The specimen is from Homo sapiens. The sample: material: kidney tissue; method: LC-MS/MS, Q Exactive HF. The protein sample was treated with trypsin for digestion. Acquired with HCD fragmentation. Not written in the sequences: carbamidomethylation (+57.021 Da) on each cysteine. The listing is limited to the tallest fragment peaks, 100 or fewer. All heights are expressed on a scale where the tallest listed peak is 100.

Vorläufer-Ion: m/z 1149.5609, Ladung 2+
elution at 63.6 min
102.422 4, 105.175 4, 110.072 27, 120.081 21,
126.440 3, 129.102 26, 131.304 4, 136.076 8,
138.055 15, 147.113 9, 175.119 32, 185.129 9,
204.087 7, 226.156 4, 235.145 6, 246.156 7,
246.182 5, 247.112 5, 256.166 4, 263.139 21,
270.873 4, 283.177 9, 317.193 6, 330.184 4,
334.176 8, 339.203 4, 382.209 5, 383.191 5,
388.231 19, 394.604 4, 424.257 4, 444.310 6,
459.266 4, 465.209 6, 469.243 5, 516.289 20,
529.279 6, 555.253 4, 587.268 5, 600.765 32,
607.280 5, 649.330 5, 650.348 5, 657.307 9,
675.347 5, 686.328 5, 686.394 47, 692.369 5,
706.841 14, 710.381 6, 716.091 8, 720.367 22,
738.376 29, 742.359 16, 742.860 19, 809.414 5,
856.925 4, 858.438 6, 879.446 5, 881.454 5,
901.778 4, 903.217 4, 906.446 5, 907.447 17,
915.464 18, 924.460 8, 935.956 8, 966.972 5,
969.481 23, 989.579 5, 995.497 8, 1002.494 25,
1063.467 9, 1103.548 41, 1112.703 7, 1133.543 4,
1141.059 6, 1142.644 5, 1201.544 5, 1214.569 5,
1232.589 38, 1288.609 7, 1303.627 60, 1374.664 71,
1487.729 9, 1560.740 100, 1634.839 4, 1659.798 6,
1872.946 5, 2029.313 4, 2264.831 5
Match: LAAGDGPGVWAAETSGGN(+0.98)GLGAAAAR
Confidence: 99%
Other contenders: none found
Molecular formula: C97H152N30O35; Monoisotopic mass: 2297.1036 Da; Precursor error: +1.6 ppm; Matched intensity: 56%; Source protein: Ubiquitin carboxyl-terminal hydrolase MINDY-2 (MINDY2, Q8NBR6); Order not fixed by the main ion series: L1-A2, G4-D5, P7-G8, G17-N18, G19-L20
Assigned peaks: 175.119 y1 | 185.129 b2 | 246.156 y2 | 256.166 b3 | 317.193 y3 | 388.231 y4 | 459.266 y5 | 516.289 y6 | 686.394 y8 | 710.381 a9 | 720.367 b9-H2O | 738.376 b9 | 858.438 y10 | 906.446 b10-H2O | 907.447 y20 2+ | 915.464 y11 | 924.460 b10 | 935.956 y21 2+ | 995.497 b11 | 1002.494 y12 | 1103.548 y13 | 1141.059 parent-NH3 2+ | 1214.569 y14-H2O | 1232.589 y14 | 1303.627 y15 | 1374.664 y16 | 1560.740 y17 | 1659.798 y18